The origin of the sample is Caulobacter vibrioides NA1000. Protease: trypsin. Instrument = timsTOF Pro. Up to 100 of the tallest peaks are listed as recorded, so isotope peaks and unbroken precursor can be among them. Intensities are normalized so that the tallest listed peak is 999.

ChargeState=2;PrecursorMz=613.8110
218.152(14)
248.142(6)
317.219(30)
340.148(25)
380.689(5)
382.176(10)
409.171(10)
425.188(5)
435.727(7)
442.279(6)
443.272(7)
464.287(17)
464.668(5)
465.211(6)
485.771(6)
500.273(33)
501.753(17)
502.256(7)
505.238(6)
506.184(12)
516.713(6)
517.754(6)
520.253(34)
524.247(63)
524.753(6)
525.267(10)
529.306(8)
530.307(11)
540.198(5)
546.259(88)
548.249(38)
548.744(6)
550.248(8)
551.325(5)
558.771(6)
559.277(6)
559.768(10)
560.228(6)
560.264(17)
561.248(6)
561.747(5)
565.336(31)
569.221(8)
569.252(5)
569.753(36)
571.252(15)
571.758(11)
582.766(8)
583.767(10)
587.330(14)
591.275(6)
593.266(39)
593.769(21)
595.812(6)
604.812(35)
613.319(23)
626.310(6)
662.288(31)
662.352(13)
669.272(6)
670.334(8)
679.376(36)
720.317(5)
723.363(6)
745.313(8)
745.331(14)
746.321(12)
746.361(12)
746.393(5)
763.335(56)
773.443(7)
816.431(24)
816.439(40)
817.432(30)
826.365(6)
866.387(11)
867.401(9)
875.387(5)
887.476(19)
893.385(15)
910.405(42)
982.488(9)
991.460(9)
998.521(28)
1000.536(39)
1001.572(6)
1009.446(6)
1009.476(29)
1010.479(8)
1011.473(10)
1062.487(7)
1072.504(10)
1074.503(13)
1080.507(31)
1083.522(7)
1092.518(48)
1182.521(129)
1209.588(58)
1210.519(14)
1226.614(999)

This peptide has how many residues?
The peptide is 11 residues long.

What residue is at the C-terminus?
K = lysine.

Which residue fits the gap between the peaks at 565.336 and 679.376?
The match is asparagine (N): gap 114.040, residue mass 114.043.

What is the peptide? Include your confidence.
[-17.0265]-QIDAHNTFVAK
Posterior probability: 99%
Not ruled out: -

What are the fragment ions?
218.152 -> y_2 | 317.219 -> y_3 | 340.148 -> b_3 | 382.176 -> b_7++ | 435.727 -> y_8-NH3++ | 464.287 -> y_4 | 501.753 -> y_9++ | 502.256 -> y_9++ M+1 | 505.238 -> b_9++ | 520.253 -> a_5 | 548.249 -> b_5 | 565.336 -> y_5 | 604.812 -> p-H2O++ | 662.288 -> b_6 | 662.352 -> y_6-NH3 | 679.376 -> y_6 | 745.331 -> b_7-H2O | 746.321 -> b_7-NH3 | 763.335 -> b_7 | 816.439 -> y_7 | 887.476 -> y_8 | 893.385 -> b_8-NH3 | 910.405 -> b_8 | 991.460 -> b_9-H2O | 1009.476 -> b_9 | 1010.479 -> b_9 M+1 | 1062.487 -> b_10-H2O | 1080.507 -> b_10 | 1226.614 -> p

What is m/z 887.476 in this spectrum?
Ion y_8 is the peak at m/z 887.476: the last 8 residues (AHNTFVAK), charge 1+.

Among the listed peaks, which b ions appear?
b3, b5, b6, b7, b8, b9 and b10.

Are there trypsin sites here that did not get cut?
Missed cleavages: none.